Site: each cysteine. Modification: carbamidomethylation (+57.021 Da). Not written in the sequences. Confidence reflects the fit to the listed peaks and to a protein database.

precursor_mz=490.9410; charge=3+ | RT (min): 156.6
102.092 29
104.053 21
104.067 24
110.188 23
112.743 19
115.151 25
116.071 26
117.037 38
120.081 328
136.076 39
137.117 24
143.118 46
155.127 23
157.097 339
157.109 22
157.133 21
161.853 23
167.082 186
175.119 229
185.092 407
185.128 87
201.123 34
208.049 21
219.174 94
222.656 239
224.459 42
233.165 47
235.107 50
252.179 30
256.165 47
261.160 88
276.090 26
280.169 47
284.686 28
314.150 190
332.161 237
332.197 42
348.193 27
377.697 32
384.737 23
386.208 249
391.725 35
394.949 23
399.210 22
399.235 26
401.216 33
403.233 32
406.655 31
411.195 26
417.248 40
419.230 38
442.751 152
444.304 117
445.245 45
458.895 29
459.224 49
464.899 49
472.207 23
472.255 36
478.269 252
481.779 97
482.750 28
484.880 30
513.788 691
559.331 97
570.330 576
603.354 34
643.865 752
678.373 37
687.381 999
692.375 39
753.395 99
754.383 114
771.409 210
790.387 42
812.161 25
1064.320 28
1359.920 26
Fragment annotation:
y1 +R 175.119
y3 +IR 444.304
y3(2+) 222.656
y4 +D 559.331
y4(2+) 280.169
y6 +PD 771.409
y6(2+) 386.208
y7(2+) +L 442.751
y8(2+) +A 478.269
y9(2+) +A 513.788
y10(2+) +L 570.330
y11(2+) +F 643.865
y12(2+) +S 687.381
b2 +PS 185.092
b3 +F 332.161
b4 +L 445.245
y1-H2O 157.109
y6-H2O 753.395
y6-NH3 754.383
y6-NH3(2+) 377.697
y12-H2O(2+) 678.373
b2-H2O 167.082
b3-H2O 314.150
a2 157.097
a4 417.248
internal-LA-CO 157.133
internal-LA 185.128
internal-FL-CO 233.165
internal-SF 235.107
internal-LAA 256.165
internal-FL 261.160
internal-FLA 332.197
internal-SFL 348.193
internal-FLAA 403.233
internal-SFLA 419.230
imm(F) 120.081
Rank 1: PSFLAALPDDIRR
Probability correct: 0.99
Modified residues: none | Chemical formula: C66H107N19O19 | Error: +1.4 ppm | Share of listed intensity explained: 84% | Bonds covered: 10 of 12 | Source protein: E3 ubiquitin-protein ligase HUWE1 (HUWE1, Q7Z6Z7) | Protein positions: 2970-2982 | Organism: Homo sapiens | Measured neutral mass: 1469.801 Da | Order not shown by the fragments: P8-D9, I11-R12

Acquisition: Sampled organism(s): Homo sapiens. Experimental condition: material: cells; strain: 143B.TK- and its rho0 derivative (mixed); method: SILAC labelling, Q Exactive; silac mix: rho0 cells versus parental 143B.TK- cells. Fragmentation type: HCD.